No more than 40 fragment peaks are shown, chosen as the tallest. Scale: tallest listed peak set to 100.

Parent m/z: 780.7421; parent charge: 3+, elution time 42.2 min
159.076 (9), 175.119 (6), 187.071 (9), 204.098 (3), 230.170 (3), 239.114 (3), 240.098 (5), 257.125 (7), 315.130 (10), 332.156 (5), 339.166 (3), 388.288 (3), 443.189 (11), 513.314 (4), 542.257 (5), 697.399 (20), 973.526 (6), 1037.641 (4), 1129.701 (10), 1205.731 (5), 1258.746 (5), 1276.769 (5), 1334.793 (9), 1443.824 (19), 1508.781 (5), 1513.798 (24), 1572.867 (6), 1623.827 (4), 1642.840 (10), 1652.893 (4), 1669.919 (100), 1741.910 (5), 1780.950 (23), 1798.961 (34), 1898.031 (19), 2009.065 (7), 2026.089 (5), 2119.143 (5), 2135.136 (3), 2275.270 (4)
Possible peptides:
  DAQQVEPEGQEK(tmtpro)PSPAAVR | near certain
Modified residues: a TMTpro tag on K12
Elemental formula: C93[13C]7H163N27[15N]2O35
Precursor mass error: +0.1 ppm
Share of listed intensity explained: 75%
Protein's organism: Rattus norvegicus
Measured neutral mass: 2339.204 Da
Residues the ladder does not order: D1-A2, G9-Q10, P13-S14, P15-V18
Assignments: 1669.919: y13; 1798.961: y14; 1780.950: y14-H2O; 697.399: y7; 1443.824: y11; 1898.031: y15; 443.189: b4; 1129.701: y8; 315.130: b3; 159.076: a2; 187.071: b2; 2009.065: y16-NH3; 257.125: int QQ; 973.526: int PEGQEK(tmtpro); 1572.867: y12; 175.119: y1; 2026.089: y16; 1258.746: y9; 542.257: b5; 1652.893: y13-NH3; 513.314: y5

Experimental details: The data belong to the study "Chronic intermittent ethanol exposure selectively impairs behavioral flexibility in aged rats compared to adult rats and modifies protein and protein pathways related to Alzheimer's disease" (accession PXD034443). Origin (species): Rattus norvegicus. The sample: material: hippocampus; time: young adult (8 weeks old at start); tmt mix: ethanol gavage and water gavage rats; fraction: 5. Proteins were cut into peptides with trypsin. The data come from Q Exactive HF.